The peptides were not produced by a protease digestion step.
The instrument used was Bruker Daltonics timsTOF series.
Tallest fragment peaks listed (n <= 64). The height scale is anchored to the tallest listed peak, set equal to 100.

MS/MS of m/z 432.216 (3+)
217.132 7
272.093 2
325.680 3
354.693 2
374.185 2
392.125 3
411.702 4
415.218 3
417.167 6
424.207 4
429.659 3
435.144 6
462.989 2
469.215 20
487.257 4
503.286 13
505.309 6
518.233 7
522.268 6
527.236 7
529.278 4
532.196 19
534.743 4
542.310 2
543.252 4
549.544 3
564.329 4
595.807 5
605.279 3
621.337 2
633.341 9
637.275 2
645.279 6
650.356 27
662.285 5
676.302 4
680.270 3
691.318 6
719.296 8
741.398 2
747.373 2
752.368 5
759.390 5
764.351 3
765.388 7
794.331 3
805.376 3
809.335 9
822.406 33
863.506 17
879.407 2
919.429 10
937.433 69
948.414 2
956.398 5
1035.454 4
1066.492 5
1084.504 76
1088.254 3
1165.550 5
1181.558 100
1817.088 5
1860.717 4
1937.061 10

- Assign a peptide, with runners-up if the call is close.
  #1 LPFDGDFAREK [high]

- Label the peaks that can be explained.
  y4 (503.286), y5 (650.356), y5++ (325.680), y6 (765.388), y7 (822.406), y7++ (411.702), y8 (937.433), y8++ (469.215), y9 (1084.504), y10 (1181.558), b6 (645.279), y3-NH3 (415.218), y5-NH3 (633.341), y6-H2O (747.373), y6-H2O++ (374.185), y7-NH3 (805.376), y8-H2O (919.429), y9-H2O (1066.492), int PFDG (417.167), int FDGD (435.144), int PFDGD (532.196)

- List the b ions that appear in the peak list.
  b6.

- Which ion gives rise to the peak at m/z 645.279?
  m/z 645.279 is assigned as b6, that is, the first 6 residues (LPFDGD), charge 1+.

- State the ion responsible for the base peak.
  m/z 1181.558 is labelled y10, which refers to the last 10 residues (PFDGDFAREK), charge 1+.